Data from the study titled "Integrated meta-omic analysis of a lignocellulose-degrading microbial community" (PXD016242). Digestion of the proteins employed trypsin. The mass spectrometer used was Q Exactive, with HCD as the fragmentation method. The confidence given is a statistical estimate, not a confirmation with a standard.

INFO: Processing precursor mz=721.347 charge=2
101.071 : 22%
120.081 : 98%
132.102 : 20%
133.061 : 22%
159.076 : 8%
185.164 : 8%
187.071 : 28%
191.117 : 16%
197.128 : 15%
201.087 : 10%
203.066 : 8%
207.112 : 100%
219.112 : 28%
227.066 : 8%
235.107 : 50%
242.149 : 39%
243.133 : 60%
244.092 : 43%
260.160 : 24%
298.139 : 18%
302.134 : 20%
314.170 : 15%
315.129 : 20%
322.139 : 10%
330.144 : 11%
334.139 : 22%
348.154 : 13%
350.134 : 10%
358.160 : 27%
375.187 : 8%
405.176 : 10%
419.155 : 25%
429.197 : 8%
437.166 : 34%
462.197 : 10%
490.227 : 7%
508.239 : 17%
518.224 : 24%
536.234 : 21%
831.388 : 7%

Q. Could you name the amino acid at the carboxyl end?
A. Leucine or isoleucine (L/I)

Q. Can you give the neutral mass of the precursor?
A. Computed: 1440.679 Da. Method: (m/z − 1.00728) × 2.

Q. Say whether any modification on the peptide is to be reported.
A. Negative.

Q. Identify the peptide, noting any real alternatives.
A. SFSDVIEAFADQL (prob. 0.99)

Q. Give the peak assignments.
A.
ion	m/z
y1	132.102
y2	260.160
y3	375.187
b2	235.107
b3	322.139
b4	437.166
b5	536.234
y2-H2O	242.149
y2-NH3	243.133
y3-NH3	358.160
y4-NH3	429.197
b4-H2O	419.155
b5-H2O	518.224
b8-H2O	831.388
a2	207.112
a5	508.239
internal AD-CO	159.076
internal AD	187.071
internal AF-CO	191.117
internal EA	201.087
internal SD	203.066
internal AF	219.112
internal DQ	244.092
internal SDV	302.134
internal IEA	314.170
internal ADQ	315.129
internal EAF-H2O	330.144
internal FAD	334.139
internal EAF	348.154
internal FSD	350.134
internal AFAD	405.176
internal FADQ	462.197
imm. Q	101.071
imm. F	120.081